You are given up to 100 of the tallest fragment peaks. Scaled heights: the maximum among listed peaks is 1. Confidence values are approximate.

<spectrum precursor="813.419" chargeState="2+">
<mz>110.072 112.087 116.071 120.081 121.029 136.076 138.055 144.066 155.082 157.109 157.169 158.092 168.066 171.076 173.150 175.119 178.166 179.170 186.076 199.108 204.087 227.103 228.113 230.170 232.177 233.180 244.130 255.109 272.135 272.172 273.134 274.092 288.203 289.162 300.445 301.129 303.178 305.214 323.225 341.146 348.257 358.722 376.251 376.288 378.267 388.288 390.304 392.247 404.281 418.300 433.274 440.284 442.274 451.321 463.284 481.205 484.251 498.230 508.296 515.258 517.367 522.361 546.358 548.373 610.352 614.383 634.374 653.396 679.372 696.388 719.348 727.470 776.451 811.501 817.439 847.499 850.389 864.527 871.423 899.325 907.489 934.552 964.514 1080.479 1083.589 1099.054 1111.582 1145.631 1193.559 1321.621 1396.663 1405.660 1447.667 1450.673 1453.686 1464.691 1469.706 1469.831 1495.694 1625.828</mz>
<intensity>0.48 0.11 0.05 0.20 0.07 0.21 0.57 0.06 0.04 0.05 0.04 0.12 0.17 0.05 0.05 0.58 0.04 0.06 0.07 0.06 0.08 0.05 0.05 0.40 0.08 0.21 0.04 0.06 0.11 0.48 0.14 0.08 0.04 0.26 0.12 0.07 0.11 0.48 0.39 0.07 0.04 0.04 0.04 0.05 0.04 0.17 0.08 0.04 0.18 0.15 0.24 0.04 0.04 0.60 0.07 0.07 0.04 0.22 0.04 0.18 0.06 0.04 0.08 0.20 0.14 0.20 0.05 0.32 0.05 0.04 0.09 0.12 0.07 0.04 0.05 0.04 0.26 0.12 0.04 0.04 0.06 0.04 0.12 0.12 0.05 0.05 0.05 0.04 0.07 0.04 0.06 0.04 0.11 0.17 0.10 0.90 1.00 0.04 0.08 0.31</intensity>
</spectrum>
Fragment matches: 175.119 (y1 +R); 289.162 (y2 +N); 515.258 (y4 +PE); 719.348 (y6 +GF); 850.389 (y7 +M); 1080.479 (y9 +TE); 1193.559 (y10 +L); 433.274 (b1 +[TMTpro]-Q); 546.358 (b2 +L); 776.451 (b4 +TE); 907.489 (b5 +M); 964.514 (b6 +G); 1111.582 (b7 +F); 157.109 (y1-H2O); 158.092 (y1-NH3); 272.135 (y2-NH3); 498.230 (y4-NH3); 1083.589 (a7); 1625.828 (p); 341.146 (int(PEN)); 112.087 (Imm-R-NH3); 120.081 (Imm-F); 305.214 (whole tag)
Proposed sequence: [TMTpro]-QLTEMGFPENR
How sure: confident, 99%
Other contenders: none in contention
Modified residues: a TMTpro tag on the N-terminus; Chemical formula: C64[13C]7H113N17[15N]2O22S; Calculated monoisotopic mass: 1624.8204 Da; Explained intensity: 27%; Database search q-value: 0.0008; From protein: Ubiquitin-associated domain-containing protein 1 (UBAC1, Q9BSL1); Species: Homo sapiens; Stretches of unproven order: T3-E4, P8-E9

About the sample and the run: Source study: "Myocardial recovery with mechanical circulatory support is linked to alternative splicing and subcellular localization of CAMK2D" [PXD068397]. Sample from Homo sapiens. Peptides were generated by digestion with trypsin. Instrument = Q Exactive HF-X. Charge deconvolution was applied to those fragments whose charge was readable.